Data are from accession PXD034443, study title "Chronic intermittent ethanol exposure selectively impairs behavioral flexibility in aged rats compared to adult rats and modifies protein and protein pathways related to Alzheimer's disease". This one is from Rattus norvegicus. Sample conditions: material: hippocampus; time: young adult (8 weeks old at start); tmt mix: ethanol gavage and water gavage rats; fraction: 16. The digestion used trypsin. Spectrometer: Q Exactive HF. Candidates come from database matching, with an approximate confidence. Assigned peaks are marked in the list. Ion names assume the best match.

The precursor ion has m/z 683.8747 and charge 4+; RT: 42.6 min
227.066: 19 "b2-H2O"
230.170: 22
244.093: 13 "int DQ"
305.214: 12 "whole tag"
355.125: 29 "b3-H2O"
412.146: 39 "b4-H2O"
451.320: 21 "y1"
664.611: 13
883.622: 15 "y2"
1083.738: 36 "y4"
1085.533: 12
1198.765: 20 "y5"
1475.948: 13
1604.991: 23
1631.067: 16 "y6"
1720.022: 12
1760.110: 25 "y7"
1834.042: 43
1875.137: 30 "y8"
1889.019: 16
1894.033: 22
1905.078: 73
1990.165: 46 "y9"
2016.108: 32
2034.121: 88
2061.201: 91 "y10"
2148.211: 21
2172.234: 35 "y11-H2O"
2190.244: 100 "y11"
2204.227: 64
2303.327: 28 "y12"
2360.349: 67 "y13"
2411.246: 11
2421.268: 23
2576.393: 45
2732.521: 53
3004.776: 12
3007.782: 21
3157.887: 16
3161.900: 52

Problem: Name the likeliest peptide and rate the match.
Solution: EDQGLEADDEK[TMTpro]DSLK[TMTpro]K[TMTpro]
Probability correct: 99%
Alternative assignments: -

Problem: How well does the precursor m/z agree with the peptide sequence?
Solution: Theoretical m/z 683.8747; mass error 0.0 ppm.

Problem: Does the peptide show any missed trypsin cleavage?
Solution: The count is 2, after K11 and K15.